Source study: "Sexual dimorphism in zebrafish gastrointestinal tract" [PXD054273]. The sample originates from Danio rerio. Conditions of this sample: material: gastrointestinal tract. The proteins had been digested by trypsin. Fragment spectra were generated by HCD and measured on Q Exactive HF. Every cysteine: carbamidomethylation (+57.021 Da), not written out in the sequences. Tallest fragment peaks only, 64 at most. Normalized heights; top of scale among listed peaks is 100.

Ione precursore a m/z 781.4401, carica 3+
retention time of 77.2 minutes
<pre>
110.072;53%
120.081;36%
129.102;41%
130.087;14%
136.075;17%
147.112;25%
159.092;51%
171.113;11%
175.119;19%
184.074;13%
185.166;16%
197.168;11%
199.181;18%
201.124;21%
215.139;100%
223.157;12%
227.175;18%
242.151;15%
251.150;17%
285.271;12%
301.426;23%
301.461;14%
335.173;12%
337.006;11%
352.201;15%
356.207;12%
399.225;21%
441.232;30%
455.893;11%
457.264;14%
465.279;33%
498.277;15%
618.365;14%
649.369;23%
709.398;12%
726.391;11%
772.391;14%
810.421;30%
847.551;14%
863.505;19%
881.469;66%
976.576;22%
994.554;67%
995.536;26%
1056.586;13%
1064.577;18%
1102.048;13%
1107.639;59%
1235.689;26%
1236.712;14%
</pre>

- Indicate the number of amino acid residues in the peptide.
  A total of 21 residues.

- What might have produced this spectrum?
  RWLPAGEALLQMITIHLPSPV
Confidence: almost certain, 99%

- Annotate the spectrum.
  215.139: y2
399.225: y4
649.369: y6
863.505: y8
976.576: y9
810.421: b7
881.469: b8
441.232: b8(2+)
994.554: b9
1107.639: b10
1235.689: b11
1064.577: b19(2+)
199.181: internal LL-CO
223.157: internal IH-CO
227.175: internal LL
242.151: internal LQ
251.150: internal IH
352.201: internal TIH
110.072: immonium H
159.092: immonium W

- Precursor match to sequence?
  Error +0.2 ppm vs. calculated m/z 781.4400.

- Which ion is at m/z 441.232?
  The m/z 441.232 peak is b8(2+), meaning the first 8 residues (RWLPAGEA), charge 2+.